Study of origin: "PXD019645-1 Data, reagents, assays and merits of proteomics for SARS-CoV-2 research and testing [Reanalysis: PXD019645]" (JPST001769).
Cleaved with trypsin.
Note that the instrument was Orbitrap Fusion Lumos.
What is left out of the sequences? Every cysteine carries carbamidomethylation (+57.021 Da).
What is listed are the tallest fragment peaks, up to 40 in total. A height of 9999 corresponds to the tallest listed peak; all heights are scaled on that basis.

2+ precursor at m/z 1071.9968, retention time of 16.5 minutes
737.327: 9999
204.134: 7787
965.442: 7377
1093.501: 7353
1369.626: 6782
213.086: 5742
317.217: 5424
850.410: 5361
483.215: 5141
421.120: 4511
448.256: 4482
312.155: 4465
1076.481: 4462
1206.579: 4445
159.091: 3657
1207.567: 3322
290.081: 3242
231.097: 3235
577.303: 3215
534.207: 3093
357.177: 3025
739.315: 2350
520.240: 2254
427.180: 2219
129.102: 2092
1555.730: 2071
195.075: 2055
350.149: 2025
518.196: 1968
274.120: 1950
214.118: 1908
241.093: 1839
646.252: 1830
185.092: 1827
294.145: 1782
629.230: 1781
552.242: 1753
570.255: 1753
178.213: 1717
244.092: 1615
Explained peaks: 204.134 y2, 317.217 y3, 448.256 y4, 577.303 y5, 737.327 y6, 850.410 y7, 965.442 y8, 1093.501 y9, 1206.579 y10, 1369.626 y11, 1555.730 y12, 231.097 b2, 129.102 y1-H2O, 1076.481 y9-NH3, 213.086 b2-H2O, 312.155 b3-H2O, 427.180 b4-NH3, 483.215 b5-H2O, 570.255 b6-H2O, 214.118 internal VN, 244.092 internal QD, 274.120 internal SW, 290.081 internal CE, 350.149 internal WY, 357.177 internal IQD, 421.120 internal CEM, 520.240 internal YIQD, 534.207 internal LCEM, 159.091 immonium W
Rank 1: ETVNGSWYIQDLCEMLGK 0.99
PTMs: only the fixed ones | Calculated mass: 2141.9762 Da | Error: +1.3 ppm | Explained intensity: 84% | Bonds covered: 12 of 17 | Measured neutral mass: 2141.979 Da | Residues the ladder does not order: E1-T2, V3-S6, G17-K18